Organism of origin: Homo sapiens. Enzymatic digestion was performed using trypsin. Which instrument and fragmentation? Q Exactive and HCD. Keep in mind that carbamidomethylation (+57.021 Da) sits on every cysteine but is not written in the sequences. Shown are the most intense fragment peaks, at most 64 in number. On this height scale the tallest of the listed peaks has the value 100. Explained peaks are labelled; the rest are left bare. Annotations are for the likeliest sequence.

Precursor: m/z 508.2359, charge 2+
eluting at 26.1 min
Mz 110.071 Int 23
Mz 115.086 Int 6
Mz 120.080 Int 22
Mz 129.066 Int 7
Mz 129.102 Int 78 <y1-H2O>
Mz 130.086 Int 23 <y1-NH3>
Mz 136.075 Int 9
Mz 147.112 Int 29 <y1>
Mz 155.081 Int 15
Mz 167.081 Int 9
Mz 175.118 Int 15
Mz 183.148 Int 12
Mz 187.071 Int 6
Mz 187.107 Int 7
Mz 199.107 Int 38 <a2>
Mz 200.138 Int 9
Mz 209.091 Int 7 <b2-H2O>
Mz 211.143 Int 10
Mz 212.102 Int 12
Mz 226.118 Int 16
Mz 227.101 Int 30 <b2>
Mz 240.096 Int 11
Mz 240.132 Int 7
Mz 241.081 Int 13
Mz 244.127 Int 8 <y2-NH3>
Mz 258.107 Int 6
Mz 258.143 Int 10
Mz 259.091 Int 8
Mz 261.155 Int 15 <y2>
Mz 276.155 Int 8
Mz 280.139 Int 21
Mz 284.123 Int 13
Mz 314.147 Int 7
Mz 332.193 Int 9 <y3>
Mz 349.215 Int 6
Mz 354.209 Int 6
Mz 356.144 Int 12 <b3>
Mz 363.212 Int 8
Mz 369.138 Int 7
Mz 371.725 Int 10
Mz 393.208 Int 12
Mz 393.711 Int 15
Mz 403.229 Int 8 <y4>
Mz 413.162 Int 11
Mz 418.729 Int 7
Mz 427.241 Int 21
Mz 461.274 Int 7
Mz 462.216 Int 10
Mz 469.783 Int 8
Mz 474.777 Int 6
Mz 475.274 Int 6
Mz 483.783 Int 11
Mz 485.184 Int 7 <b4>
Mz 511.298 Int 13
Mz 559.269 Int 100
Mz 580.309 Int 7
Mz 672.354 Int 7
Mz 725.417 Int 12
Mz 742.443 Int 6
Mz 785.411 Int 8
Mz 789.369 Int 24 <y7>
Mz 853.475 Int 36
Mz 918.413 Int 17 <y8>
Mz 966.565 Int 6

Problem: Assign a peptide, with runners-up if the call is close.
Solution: PEEEQAANK
Certainty: 0.99

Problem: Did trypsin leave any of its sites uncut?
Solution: Count: 0.

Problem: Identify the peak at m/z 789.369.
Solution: m/z 789.369: y7, the last 7 residues (EEQAANK), charge 1+.

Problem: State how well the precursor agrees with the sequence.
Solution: m/z (calc) = 508.2382; error = -4.5 ppm.